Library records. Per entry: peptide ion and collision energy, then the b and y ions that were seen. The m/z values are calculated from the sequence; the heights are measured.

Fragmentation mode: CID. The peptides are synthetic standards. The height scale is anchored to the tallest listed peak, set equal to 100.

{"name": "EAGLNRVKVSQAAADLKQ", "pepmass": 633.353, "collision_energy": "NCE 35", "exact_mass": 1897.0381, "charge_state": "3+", "mz": [876.492, 755.902, 388.255, 812.444, 868.500, 740.405, 484.288, 716.394, 645.357, 698.389, 574.320, 820.976, 931.484, 627.352, 662.870, 849.487, 503.282, 591.833, 764.434, 967.568, 371.193, 707.412, 579.828, 1030.553, 641.337, 275.171, 258.108, 527.804, 466.246, 1054.600, 485.235, 515.780, 844.452, 434.754, 1182.659, 1253.696, 201.087, 252.145, 422.730, 358.701, 1395.770, 1510.797, 323.182, 1324.733, 1623.881, 321.172, 1158.648, 629.362], "int": [100, 66, 25, 21, 12, 10, 8, 8, 8, 7, 7, 6, 6, 6, 5, 5, 5, 4, 4, 4, 4, 4, 3, 3, 3, 3, 3, 2, 2, 1, 1, 1, 1, 1, 1, 1, 1, 1, 1, 1, 1, 1, 1, 1, 1, 1, 1, 1], "label": ["b(17)(2+)", "b(15)(2+)", "y(3)", "b(16)(2+)", "b(8)", "b(7)", "b(9)(2+)", "y(7)", "y(6)", "b(14)(2+)", "y(5)", "y(15)(2+)", "y(9)", "b(12)(2+)", "b(13)(2+)", "y(16)(2+)", "y(4)", "b(11)(2+)", "y(14)(2+)", "b(9)", "b(4)", "y(13)(2+)", "y(11)(2+)", "y(10)", "b(6)", "y(2)", "b(3)", "b(10)(2+)", "y(9)(2+)", "b(10)", "b(5)", "y(10)(2+)", "y(8)", "b(8)(2+)", "b(11)", "b(12)", "b(2)", "y(4)(2+)", "y(8)(2+)", "y(7)(2+)", "b(14)", "b(15)", "y(6)(2+)", "b(13)", "b(16)", "b(6)(2+)", "y(11)", "y(12)(2+)"]}

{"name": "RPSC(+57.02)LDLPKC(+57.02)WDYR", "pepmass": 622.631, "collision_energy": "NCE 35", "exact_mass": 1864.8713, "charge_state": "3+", "mz": [764.855, 338.182, 729.335, 842.419, 569.279, 614.302, 614.308, 799.319, 512.737, 1024.467, 464.211, 1067.567, 855.392, 927.414, 639.289, 806.866, 254.161, 421.713, 534.287, 501.224, 453.209, 707.342, 320.148, 470.239, 939.472, 400.163, 846.387, 341.193, 227.108, 365.171, 763.350, 175.119, 683.335, 1137.551, 1252.578, 307.658, 251.116, 626.793], "int": [100, 73, 32, 26, 22, 11, 11, 11, 6, 4, 3, 3, 3, 3, 3, 2, 2, 2, 2, 1, 1, 1, 1, 1, 1, 1, 1, 1, 1, 1, 1, 1, 1, 1, 1, 1, 1, 1], "label": ["b(12)(2+)", "y(2)", "b(6)", "b(7)", "y(8)(2+)", "b(10)(2+)", "b(5)", "y(5)", "y(7)(2+)", "y(7)", "y(6)(2+)", "b(9)", "y(13)(2+)", "y(6)", "y(4)", "y(12)(2+)", "b(2)", "b(7)(2+)", "b(9)(2+)", "b(4)", "y(3)", "b(11)(2+)", "y(4)(2+)", "b(8)(2+)", "b(8)", "y(5)(2+)", "b(13)(2+)", "b(3)", "y(3)(2+)", "b(6)(2+)", "y(11)(2+)", "y(1)", "y(10)(2+)", "y(8)", "y(9)", "b(5)(2+)", "b(4)(2+)", "y(9)(2+)"]}

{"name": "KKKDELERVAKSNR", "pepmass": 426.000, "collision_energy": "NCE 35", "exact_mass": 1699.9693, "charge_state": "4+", "mz": [524.965, 482.267, 401.226, 358.212, 658.849, 376.194, 376.224, 536.815, 601.336, 722.897, 480.273, 439.569, 504.289, 129.102, 277.503, 250.663, 442.602, 371.727, 415.751, 471.612, 500.319, 599.351, 385.292, 188.601, 663.399, 289.162, 175.119, 257.197, 337.701, 252.648, 629.362, 514.298, 288.167, 575.326, 315.184, 343.201, 563.833, 674.394, 320.518, 436.248, 871.488, 193.150, 225.470, 210.459, 291.168, 742.446, 706.915, 168.768, 830.495, 1197.695], "int": [100, 42, 22, 15, 14, 11, 11, 11, 10, 9, 9, 7, 5, 4, 4, 3, 3, 3, 3, 2, 2, 2, 2, 2, 2, 1, 1, 1, 1, 1, 1, 1, 1, 1, 1, 1, 1, 1, 1, 1, 1, 1, 1, 1, 1, 1, 1, 1, 1, 1], "label": ["y(13)(3+)", "y(12)(3+)", "y(10)(3+)", "y(9)(3+)", "y(11)(2+)", "y(3)", "b(9)(3+)", "y(9)(2+)", "y(10)(2+)", "y(12)(2+)", "y(8)(2+)", "y(11)(3+)", "y(4)", "b(2)(2+)", "y(7)(3+)", "b(4)(2+)", "b(11)(3+)", "b(6)(2+)", "y(7)(2+)", "b(12)(3+)", "b(4)", "b(10)(2+)", "b(3)", "y(3)(2+)", "b(11)(2+)", "y(2)", "y(1)", "b(2)", "y(6)(2+)", "y(4)(2+)", "b(5)", "b(8)(2+)", "y(5)(2+)", "y(5)", "b(5)(2+)", "b(8)(3+)", "b(9)(2+)", "y(6)", "y(8)(3+)", "b(7)(2+)", "b(7)", "b(3)(2+)", "y(6)(3+)", "b(5)(3+)", "b(7)(3+)", "b(6)", "b(12)(2+)", "y(4)(3+)", "y(7)", "b(10)"]}